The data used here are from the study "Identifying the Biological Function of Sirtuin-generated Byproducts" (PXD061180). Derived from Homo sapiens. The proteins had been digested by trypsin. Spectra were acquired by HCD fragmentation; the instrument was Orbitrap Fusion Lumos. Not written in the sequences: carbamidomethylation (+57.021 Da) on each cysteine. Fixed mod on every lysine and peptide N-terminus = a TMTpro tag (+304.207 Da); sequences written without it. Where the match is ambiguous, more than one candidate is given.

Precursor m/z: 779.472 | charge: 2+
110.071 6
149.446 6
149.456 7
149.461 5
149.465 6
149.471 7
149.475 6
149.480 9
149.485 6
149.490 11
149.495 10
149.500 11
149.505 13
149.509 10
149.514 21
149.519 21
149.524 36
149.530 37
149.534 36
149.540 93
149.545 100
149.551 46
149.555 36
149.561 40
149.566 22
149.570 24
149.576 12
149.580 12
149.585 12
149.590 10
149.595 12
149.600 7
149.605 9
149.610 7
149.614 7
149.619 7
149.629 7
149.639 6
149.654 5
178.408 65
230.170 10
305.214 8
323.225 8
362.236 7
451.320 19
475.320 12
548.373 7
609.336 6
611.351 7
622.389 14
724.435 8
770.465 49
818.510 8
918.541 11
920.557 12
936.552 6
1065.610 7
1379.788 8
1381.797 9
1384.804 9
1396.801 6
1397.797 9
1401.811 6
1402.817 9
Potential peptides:
1) GIFP[+15.9949]VLCK (0.40)
Observed mass: 1556.929 Da
Peak assignments: 305.214 -> tag ion, 362.236 -> b1+, 451.320 -> y1+, 475.320 -> b2+, 611.351 -> y2+, 622.389 -> b3+, 724.435 -> y3+, 770.465 -> prec-H2O++, 936.552 -> y5+